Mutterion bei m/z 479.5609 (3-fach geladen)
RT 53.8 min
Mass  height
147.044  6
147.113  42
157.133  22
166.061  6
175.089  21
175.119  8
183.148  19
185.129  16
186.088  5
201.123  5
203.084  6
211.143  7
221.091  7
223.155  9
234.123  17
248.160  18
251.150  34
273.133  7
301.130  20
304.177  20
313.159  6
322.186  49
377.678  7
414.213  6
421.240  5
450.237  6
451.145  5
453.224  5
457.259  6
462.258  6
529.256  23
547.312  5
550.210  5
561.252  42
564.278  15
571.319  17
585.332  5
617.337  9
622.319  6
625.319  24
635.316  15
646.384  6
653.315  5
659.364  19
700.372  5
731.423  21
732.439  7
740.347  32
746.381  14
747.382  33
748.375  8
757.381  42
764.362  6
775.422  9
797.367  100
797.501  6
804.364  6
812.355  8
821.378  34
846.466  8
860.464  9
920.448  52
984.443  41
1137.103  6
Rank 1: MALHYGEANM(+15.99)GVK - very strong, 99%
Modifications: oxidation on M10; Chemical formula: C61H97N17O19S2; Theoretical neutral mass: 1435.6588 Da; Share of listed intensity explained: 41%; Bonds covered: 10 of 12; Species: Bdellovibrio bacteriovorus; Neutral mass: 1435.661 Da; Order not fixed by the main ion series: M10-V12
Ions assigned: 147.113 y1 | 175.089 a2 | 203.084 b2 | 322.186 int. ALH | 414.213 int. LHY | 450.237 y4 | 453.224 b4 | 529.256 y10-CH4SO²⁺ | 561.252 y10²⁺ | 564.278 y5 | 571.319 y6-CH4SO | 635.316 y6 | 653.315 y12²⁺ | 757.381 y8-CH4SO | 764.362 y7 | 821.378 y8 | 920.448 y9-CH4SO | 984.443 y9

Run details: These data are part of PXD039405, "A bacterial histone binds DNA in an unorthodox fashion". Sample details: organism: Bdellovibrio bacteriovorus; material: cells; extract: whole cell extract; method: Q Exactive, HCD, 120 min gradient. The digesting enzyme was trypsin. Fragmentation was done with HCD.